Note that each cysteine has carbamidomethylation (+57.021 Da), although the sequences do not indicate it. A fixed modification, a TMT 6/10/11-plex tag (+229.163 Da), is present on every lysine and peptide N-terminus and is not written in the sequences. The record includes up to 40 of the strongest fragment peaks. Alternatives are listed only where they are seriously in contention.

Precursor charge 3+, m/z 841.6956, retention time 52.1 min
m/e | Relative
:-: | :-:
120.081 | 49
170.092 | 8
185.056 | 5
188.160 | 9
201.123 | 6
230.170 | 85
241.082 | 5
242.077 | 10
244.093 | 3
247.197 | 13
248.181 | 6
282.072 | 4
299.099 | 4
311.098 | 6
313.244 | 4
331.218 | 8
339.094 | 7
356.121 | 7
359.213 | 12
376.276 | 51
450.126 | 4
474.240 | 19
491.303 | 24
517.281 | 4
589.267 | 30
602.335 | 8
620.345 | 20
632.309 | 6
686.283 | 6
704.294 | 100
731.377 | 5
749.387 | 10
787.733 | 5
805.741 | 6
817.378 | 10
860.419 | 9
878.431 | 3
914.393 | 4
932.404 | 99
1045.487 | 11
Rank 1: EDDDIDLFGS[Phospho]DNEEEDK
Certainty: almost certain
Chemical formula: C96[13C]8H158N21[15N]2O47P
Theoretical neutral mass: 2522.0627 Da
Error: +0.9 ppm
From protein: Elongation factor 1-delta (EEF1D, P29692)
Specificity: one end was not made by the enzyme
Residues whose order the peaks leave open: F8-N12
What each peak is:
b4 704.294
b6 932.404
tag ion 230.170
y1 376.276
imm(F) 120.081
b3 589.267
y2 491.303
y3 620.345
b2 474.240
b1 359.213
b7 1045.487
y4 749.387
b5 817.378
y5-H2O 860.419
a1 331.218
y3-H2O 602.335
b4-H2O 686.283
y4-H2O 731.377
b6-H2O 914.393
internal NE 244.093
y5 878.431

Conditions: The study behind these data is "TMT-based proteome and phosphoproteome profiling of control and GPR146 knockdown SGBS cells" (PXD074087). Sample: Homo sapiens. Recorded for this sample: strain: SGBS; material: preadipocyte cells; extract: TiO2-enriched phosphopeptides; multiplexed conditions: control and GPR146 knockdown, 3 replicates each. The digesting enzyme was trypsin. Instrument = Orbitrap Fusion Lumos; fragmentation = HCD.